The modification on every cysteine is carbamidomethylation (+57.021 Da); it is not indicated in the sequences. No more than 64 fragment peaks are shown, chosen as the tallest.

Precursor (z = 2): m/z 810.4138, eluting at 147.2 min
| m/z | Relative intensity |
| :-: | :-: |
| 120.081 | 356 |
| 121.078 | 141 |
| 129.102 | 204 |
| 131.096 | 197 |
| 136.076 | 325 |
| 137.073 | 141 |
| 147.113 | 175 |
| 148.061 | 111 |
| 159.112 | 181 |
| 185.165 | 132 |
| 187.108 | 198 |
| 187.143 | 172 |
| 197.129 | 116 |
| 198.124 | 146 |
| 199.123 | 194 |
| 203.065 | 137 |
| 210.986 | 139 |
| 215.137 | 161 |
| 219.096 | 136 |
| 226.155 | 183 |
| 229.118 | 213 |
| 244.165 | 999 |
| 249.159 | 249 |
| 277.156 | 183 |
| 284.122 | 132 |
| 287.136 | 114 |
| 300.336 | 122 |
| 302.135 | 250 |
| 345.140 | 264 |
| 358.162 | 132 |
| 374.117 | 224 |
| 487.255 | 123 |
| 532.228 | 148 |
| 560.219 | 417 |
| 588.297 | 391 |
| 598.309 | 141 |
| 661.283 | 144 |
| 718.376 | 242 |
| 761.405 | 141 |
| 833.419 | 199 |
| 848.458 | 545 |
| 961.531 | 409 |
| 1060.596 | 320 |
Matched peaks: 120.08: immonium F, 129.10: y1-H2O, 147.11: y1, 159.11: a2, 187.11: b2, 187.14: int. LT-CO, 197.13: int. LT-H2O, 203.07: int. SD, 215.14: int. LT, 226.16: y2-H2O, 229.12: int. EV, 244.17: y2, 284.12: b3-H2O, 302.14: b3, 345.14: int. TGAD, 358.16: int. EEV, 374.12: int. DEE, 487.26: y5, 532.23: a5, 560.22: b5, 588.30: y6, 848.46: y8, 961.53: y9, 1060.60: y10
Suggested sequence: VSDEEVIFLTGADPK
Match confidence: 99%
Calculated mass: 1618.8090 Da | Error: +2.5 ppm | Share of listed intensity explained: 67% | Backbone bonds with an ion: 9 of 14 | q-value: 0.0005 | Measured neutral mass: 1618.813 Da | Order not shown by the fragments: V1-S2, F8-L9, G11-D13

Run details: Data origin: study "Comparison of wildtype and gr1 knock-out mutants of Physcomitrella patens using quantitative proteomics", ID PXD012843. Sample source (organism): Physcomitrium patens. Sample conditions: material: protonema; treatment: low light; mixed genotypes: wild type background (plastid roGFP2 sensor line) and gr1 knockout. The digestion used trypsin. Setup: Q Exactive, HCD.